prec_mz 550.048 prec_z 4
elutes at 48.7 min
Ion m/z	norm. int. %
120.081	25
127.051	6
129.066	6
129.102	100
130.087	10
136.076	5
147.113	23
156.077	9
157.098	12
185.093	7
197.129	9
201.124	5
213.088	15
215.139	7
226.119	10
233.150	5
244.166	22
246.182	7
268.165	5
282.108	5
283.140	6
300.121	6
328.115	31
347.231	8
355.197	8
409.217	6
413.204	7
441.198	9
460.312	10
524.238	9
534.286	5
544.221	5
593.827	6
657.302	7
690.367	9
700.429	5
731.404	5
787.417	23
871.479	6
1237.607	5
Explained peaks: immonium F 120.081; a(2)+ 129.102; y(1)-NH3+ 130.087; y(1)+ 147.113; b(2)+ 157.098; internal-PD-CO 185.093; internal-PV 197.129; internal-TV 201.124; internal-PD 213.088; internal-IT 215.139; y(2)+ 246.182; internal-PDD 328.115; y(3)+ 347.231; internal-PDDI 441.198; y(4)+ 460.312; internal-PVPDD 524.238; b(11)++ 534.286; y(6)+ 690.367; y(7)+ 787.417; y(16)++ 871.479
Candidates:
- GVGNKGNANVRFPVPDDITVK | 90%
PTMs: none; Explained intensity: 70%; Backbone bonds with an ion: 9 of 20; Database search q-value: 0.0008; Measured neutral mass: 2196.163 Da

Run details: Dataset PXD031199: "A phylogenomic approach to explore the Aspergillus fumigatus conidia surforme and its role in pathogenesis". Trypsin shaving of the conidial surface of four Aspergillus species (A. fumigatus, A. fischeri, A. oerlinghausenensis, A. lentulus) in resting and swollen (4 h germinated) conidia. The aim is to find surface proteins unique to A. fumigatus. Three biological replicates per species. Sample details: material: conidial surface peptides (trypsin shaving); medium: potato dextrose agar. The digestion used trypsin. Source instrument: Q Exactive HF.